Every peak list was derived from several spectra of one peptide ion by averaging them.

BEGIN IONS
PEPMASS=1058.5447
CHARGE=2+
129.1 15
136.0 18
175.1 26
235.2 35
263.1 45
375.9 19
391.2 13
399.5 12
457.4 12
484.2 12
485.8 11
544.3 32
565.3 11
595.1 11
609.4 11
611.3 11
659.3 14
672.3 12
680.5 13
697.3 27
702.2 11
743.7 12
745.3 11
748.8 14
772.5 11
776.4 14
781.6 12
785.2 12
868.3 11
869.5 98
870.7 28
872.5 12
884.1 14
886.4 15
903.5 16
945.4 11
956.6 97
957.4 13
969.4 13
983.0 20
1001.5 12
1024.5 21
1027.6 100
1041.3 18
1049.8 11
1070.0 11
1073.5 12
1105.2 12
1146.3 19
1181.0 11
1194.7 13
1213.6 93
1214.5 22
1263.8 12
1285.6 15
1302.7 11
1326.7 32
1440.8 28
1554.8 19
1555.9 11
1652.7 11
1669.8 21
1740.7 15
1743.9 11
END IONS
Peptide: YVIAN(deam)NNLWASPLDQQLR 0.50; alternatively YVIANN(deam)NLWASPLDQQLR 0.45
The site of the modification is ambiguous.
Protein match: Intermembrane transport lipoprotein PqiC (pqiC, P0AB10)
Residues: 71-88
Fragment matches for the first candidate:
y1 175.1
y4 544.3
y6 772.5
y7 869.5
y8 956.6
y9 1027.6
y10 1213.6
y11 1326.7
y12 1440.8
y13 1554.8
y14 1669.8
y15 1740.7
b2 263.1
b8 903.5
b8-17 886.4
a2 235.2
b6-17 or y5 659.3
p-18^2 1049.8
y7 isotope 870.7
y10 isotope 1214.5
y13 isotope 1555.9

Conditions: The sample originates from Escherichia coli. How were the ions fragmented? By HCD. The fragment scans are low resolution (about ±0.5 m/z).